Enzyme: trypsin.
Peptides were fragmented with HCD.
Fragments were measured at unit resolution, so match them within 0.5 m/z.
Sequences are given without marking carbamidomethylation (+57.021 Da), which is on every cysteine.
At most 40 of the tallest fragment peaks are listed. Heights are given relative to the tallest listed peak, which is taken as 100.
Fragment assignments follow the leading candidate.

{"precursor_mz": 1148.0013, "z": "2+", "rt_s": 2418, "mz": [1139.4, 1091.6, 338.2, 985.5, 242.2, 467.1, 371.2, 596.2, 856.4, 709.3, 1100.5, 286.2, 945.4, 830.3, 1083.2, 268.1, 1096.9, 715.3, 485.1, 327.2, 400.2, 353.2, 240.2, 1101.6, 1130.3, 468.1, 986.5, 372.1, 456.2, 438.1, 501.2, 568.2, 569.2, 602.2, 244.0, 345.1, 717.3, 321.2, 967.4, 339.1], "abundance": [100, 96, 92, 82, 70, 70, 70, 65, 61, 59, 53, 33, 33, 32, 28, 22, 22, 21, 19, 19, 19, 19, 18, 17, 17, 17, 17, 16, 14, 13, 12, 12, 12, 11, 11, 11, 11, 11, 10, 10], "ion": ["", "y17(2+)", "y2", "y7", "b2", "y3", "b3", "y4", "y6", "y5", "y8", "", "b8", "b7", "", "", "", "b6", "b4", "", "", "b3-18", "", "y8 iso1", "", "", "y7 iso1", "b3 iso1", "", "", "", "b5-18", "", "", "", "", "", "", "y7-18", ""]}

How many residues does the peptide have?
18 residues in total.

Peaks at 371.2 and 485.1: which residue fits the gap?
Gap 113.9: asparagine (N), residue mass 114.0.

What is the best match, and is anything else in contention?
IKENTEDDSYDEFLEEYR - 0.99